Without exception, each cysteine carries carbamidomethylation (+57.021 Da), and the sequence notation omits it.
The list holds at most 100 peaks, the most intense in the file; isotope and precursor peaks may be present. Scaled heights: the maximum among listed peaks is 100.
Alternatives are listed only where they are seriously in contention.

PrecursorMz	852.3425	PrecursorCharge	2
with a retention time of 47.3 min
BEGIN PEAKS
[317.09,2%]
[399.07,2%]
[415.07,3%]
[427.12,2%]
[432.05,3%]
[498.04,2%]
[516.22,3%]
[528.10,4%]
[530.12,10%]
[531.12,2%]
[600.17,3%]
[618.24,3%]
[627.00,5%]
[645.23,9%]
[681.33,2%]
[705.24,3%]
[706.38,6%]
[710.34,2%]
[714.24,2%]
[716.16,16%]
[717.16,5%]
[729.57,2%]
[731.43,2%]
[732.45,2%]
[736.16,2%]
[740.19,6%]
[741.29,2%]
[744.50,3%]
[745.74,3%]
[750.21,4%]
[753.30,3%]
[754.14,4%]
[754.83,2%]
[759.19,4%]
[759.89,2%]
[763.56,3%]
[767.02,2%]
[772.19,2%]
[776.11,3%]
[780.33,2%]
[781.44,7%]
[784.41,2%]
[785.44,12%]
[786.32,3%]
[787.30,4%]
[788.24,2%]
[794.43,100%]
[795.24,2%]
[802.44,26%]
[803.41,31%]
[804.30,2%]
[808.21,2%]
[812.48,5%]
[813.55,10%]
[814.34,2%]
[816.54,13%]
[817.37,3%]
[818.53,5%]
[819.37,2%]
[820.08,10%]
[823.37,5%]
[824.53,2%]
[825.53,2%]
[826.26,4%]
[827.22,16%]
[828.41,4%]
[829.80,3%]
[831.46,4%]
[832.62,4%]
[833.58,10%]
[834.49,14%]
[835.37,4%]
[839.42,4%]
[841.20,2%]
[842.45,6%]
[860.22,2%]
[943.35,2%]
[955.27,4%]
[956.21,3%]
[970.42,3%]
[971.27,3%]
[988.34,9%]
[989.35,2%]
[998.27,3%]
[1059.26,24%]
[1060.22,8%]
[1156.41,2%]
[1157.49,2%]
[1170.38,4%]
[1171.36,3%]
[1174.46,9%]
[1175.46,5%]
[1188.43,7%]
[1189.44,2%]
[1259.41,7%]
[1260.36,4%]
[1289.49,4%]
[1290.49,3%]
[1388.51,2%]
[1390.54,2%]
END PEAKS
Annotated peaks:
415.07	y3
530.12	y4
716.16	y5
1059.26	y8
1188.43	y9
1259.41	y10
1388.51	y11
516.22	b5
645.23	b6
860.22	b8
988.34	b9
1174.46	b10
1289.49	b11
1390.54	b12
317.09	y3-H3PO4
432.05	y4-H3PO4
618.24	y5-H3PO4
826.26	y6-H2O
827.22	y6-NH3
955.27	y7-NH3
1170.38	y9-H2O
427.12	b4-H2O
714.24	b7-H2O
970.42	b9-H2O
971.27	b9-NH3
1156.41	b10-H2O
803.41	prec-H3PO4²⁺
531.12	y4 13C
717.16	y5 13C
828.41	y6-NH3 13C
956.21	y7-NH3 13C
989.35	b9 13C
1060.22	y8 13C
1175.46	b10 13C
1189.44	y9 13C
1260.36	y10 13C
ID: VSEEAESQQWDTS[Phospho]K (very likely, 85%); VSEEAESQQWDT[Phospho]SK (long shot, 10%)
These differ only in where the modification sits.
Modified residues: phosphorylation on S13
Chemical formula: C67H103N18O32P
Monoisotopic mass: 1702.6723 Da
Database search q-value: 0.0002
Organism: Mus musculus

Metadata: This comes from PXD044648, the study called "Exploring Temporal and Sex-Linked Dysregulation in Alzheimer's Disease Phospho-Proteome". Sample: Mus musculus. Sample conditions: material: hippocampus; time: 9 months of age; extract: TiO2-enriched phosphopeptides. Digestion of the proteins employed trypsin. Mass spectrometer LTQ Orbitrap Elite, fragmentation CID. MS2 resolution: low (0.5 m/z tolerance).